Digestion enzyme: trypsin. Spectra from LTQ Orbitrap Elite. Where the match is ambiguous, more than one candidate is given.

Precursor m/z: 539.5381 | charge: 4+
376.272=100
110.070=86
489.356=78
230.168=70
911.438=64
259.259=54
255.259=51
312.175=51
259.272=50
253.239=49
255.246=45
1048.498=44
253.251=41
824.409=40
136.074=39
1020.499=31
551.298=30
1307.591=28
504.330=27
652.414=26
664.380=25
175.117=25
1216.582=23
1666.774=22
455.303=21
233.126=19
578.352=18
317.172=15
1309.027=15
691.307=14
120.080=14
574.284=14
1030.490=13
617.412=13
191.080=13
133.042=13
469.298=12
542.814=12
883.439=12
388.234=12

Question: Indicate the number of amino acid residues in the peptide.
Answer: 14 residues.

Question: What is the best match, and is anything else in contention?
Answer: [TMT6plex]-GTYLC[Carbamidomethyl]SHVC[Carbamidomethyl]VPYLK[TMT6plex]
Assignment confidence: 99%
Other possibilities: none

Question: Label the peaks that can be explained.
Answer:
110.070 → Imm-H
133.042 → Imm-C(cam)
136.074 → Imm-Y
230.168 → cleaved tag
376.272 → y1+
388.234 → b2+
489.356 → y2+
551.298 → b3+
574.284 → b8++
652.414 → y3+
664.380 → b4+
824.409 → b5+
911.438 → b6+
1020.499 → a7+
1030.490 → b7-H2O+
1048.498 → b7+
1307.591 → b9+
1666.774 → b12+